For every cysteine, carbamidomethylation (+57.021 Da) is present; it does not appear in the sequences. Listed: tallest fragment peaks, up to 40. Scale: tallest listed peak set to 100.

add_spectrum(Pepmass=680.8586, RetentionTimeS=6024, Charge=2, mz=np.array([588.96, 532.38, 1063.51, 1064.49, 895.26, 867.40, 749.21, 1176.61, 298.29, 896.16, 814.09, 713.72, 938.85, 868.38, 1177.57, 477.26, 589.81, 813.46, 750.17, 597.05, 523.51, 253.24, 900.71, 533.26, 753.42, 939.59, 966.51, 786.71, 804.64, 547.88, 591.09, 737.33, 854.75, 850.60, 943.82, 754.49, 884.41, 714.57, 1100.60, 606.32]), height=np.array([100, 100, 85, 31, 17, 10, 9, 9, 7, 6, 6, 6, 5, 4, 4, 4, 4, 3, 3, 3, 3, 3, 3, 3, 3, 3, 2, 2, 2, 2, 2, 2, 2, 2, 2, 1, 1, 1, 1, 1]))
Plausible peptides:
#1 AILPVNEFSENK	almost certain, 99%
Mods: none | Formula: C61H97N15O20 | Precursor error: -0.6 ppm | Intensity explained: 79% | Bonds covered: 7 of 11 | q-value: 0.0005 | Protein match: DNA gyrase subunit A (gyrA, Q6MRR7) | Residues: 600-611 | Species: Bdellovibrio bacteriovorus | Precursor neutral mass: 1359.703 Da | Order taken from the database: A1-I2, E7-F8, S9-E10, N11-K12
Peak annotations: 477.26 [y4], 753.42 [y6], 867.40 [y7], 966.51 [y8], 1063.51 [y9], 532.38 [y9++], 1176.61 [y10], 588.96 [y10++], 298.29 [b3], 1100.60 [b10], 606.32 [y5-H2O], 754.49 [y6 isotope], 868.38 [y7 isotope], 1064.49 [y9 isotope], 1177.57 [y10 isotope]

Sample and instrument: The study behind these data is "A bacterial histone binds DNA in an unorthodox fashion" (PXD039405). Recorded for this sample: organism: Bdellovibrio bacteriovorus; material: cells; extract: sucrose gradient top fraction (soluble cytosolic proteins); method: LTQ Orbitrap Velos, CID, 120 min stepped gradient. Proteins were cut into peptides with trypsin. Which fragmentation method? CID. The fragment scans are low resolution (about ±0.5 m/z).